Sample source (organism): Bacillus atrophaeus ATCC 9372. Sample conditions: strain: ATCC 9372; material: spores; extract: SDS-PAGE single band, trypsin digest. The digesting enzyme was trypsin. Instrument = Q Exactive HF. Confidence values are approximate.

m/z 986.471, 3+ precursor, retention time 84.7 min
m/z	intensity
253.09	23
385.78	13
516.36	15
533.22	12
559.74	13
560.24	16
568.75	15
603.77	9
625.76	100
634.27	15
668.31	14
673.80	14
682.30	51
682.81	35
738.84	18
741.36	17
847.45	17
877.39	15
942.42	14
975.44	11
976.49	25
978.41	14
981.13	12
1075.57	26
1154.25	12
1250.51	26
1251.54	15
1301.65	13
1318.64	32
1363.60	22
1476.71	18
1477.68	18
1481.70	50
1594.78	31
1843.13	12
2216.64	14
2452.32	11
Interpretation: HDHMINTESANIIYNEVETDDKQLK (0.99)
Elemental formula: C125H197N35O46S | Calculated monoisotopic mass: 2956.3873 Da | Bonds covered: 14 of 24 | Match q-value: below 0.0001 | Source protein: Carboxylesterase (BATR1942_14775, A0ABN3ZEH5) | Protein positions: 191-215 | Observed mass: 2956.391 Da | Residues whose order the peaks leave open: H1-D2, H3-I5, N6-E8, T19-D21, K22-K25
Peak labels: 253.09 -> b2 | 516.36 -> y4 | 533.22 -> b9^2 | 559.74 -> b10-H2O^2 | 560.24 -> b10-H2O^2 isotope | 568.75 -> b10^2 | 625.76 -> b11^2 | 634.27 -> b5 | 673.80 -> b12-NH3^2 | 682.30 -> b12^2 | 738.84 -> b13^2 | 741.36 -> y12^2 | 847.45 -> y7 | 877.39 -> b15^2 | 976.49 -> y8 | 978.41 -> b8 | 1075.57 -> y9 | 1250.51 -> b11 | 1301.65 -> y11-NH3 | 1318.64 -> y11 | 1363.60 -> b12 | 1476.71 -> b13 | 1481.70 -> y12 | 1594.78 -> y13